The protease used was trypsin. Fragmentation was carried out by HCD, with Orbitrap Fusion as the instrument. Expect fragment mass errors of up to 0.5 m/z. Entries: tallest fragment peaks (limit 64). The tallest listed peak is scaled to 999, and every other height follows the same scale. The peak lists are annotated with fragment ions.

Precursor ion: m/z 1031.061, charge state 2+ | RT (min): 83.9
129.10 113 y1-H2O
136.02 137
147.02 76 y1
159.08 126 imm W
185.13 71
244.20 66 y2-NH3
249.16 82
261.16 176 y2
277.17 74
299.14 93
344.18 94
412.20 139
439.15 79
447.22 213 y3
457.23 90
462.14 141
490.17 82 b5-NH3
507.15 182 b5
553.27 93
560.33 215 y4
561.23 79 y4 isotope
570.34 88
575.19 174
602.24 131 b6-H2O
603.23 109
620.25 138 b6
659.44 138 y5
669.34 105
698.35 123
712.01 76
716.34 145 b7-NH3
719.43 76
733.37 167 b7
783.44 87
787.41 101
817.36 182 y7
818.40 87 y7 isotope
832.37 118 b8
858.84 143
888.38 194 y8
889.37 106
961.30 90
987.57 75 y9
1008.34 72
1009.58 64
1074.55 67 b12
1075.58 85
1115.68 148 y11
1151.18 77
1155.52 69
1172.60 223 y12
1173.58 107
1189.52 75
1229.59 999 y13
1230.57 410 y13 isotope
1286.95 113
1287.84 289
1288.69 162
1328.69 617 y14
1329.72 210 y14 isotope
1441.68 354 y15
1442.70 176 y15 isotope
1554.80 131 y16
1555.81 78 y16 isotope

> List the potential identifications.
YGTNALLVGGGAVAGTVLWNK
Confidence: 99%
Alternative assignments: nothing close